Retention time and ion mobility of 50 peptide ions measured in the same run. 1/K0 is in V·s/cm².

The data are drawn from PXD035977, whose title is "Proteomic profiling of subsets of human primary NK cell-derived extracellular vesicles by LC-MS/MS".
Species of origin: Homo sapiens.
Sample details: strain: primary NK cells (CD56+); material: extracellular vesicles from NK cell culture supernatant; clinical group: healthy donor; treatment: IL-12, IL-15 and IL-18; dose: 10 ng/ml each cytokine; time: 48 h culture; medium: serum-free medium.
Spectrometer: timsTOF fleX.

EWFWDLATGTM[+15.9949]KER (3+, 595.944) RT 39.0 min; 1/K0 = 0.878
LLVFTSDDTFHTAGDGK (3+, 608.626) RT 29.7 min; 1/K0 = 0.856
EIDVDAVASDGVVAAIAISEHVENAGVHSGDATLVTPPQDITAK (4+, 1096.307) RT 57.8 min; 1/K0 = 1.181
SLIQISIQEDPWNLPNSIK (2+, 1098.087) RT 52.5 min; 1/K0 = 1.237
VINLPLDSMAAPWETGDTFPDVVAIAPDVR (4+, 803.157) RT 61.1 min; 1/K0 = 1.079
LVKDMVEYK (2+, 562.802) RT 12.5 min; 1/K0 = 0.919
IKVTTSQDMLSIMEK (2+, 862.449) RT 30.1 min; 1/K0 = 1.129
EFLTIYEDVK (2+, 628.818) RT 34.1 min; 1/K0 = 0.958
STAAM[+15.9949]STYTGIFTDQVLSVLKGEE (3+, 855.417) RT 56.9 min; 1/K0 = 1.038
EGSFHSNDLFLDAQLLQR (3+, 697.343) RT 40.1 min; 1/K0 = 0.876
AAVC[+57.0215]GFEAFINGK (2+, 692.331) RT 34.1 min; 1/K0 = 0.974
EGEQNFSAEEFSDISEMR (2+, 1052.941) RT 35.6 min; 1/K0 = 1.167
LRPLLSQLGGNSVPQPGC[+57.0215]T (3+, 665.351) RT 33.4 min; 1/K0 = 0.853
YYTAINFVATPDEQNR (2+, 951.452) RT 32.3 min; 1/K0 = 1.134
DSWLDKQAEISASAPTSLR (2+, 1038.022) RT 31.7 min; 1/K0 = 1.216
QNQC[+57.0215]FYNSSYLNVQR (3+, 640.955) RT 26.0 min; 1/K0 = 0.895
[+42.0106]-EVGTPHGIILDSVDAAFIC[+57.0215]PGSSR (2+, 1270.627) RT 50.4 min; 1/K0 = 1.275
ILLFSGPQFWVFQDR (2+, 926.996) RT 58.3 min; 1/K0 = 1.148
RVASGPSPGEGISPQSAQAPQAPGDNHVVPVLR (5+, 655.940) RT 25.2 min; 1/K0 = 0.961
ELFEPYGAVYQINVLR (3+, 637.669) RT 49.5 min; 1/K0 = 0.956
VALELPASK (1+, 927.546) RT 23.6 min; 1/K0 = 1.278
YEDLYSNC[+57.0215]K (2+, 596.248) RT 12.0 min; 1/K0 = 0.910
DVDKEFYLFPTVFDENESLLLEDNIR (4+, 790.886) RT 60.0 min; 1/K0 = 1.012
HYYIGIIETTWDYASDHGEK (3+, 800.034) RT 38.3 min; 1/K0 = 1.051
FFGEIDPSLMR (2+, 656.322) RT 39.2 min; 1/K0 = 0.934
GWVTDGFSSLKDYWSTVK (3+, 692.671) RT 47.9 min; 1/K0 = 0.911
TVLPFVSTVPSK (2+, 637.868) RT 33.4 min; 1/K0 = 0.943
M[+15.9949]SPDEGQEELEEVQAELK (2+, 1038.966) RT 34.3 min; 1/K0 = 1.172
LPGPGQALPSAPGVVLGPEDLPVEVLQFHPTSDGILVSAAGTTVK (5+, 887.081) RT 58.9 min; 1/K0 = 1.133
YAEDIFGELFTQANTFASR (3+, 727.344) RT 57.5 min; 1/K0 = 0.910
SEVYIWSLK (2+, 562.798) RT 33.3 min; 1/K0 = 0.894
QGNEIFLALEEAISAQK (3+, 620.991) RT 56.6 min; 1/K0 = 0.911
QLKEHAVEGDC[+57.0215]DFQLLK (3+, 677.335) RT 22.0 min; 1/K0 = 0.875
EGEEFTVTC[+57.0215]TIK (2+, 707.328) RT 23.8 min; 1/K0 = 0.954
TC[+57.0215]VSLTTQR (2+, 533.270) RT 11.3 min; 1/K0 = 0.857
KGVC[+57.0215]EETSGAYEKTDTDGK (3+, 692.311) RT 8.4 min; 1/K0 = 0.942
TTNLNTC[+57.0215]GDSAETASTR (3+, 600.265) RT 10.4 min; 1/K0 = 0.876
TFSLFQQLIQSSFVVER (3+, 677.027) RT 60.3 min; 1/K0 = 0.931
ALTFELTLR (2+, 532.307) RT 37.5 min; 1/K0 = 0.858
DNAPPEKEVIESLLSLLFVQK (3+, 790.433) RT 65.3 min; 1/K0 = 1.035
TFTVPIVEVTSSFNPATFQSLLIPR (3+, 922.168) RT 64.4 min; 1/K0 = 1.121
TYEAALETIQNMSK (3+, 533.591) RT 33.2 min; 1/K0 = 0.855
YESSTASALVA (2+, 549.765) RT 21.8 min; 1/K0 = 0.871
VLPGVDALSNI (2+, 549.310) RT 46.0 min; 1/K0 = 0.866
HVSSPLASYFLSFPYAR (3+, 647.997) RT 47.9 min; 1/K0 = 0.965
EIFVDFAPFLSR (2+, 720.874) RT 55.1 min; 1/K0 = 0.999
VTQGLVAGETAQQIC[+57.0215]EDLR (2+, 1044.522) RT 33.6 min; 1/K0 = 1.194
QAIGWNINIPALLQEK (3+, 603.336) RT 54.2 min; 1/K0 = 0.901
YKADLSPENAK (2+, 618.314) RT 9.6 min; 1/K0 = 0.920
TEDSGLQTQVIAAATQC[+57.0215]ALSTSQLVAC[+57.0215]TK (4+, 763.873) RT 54.0 min; 1/K0 = 1.000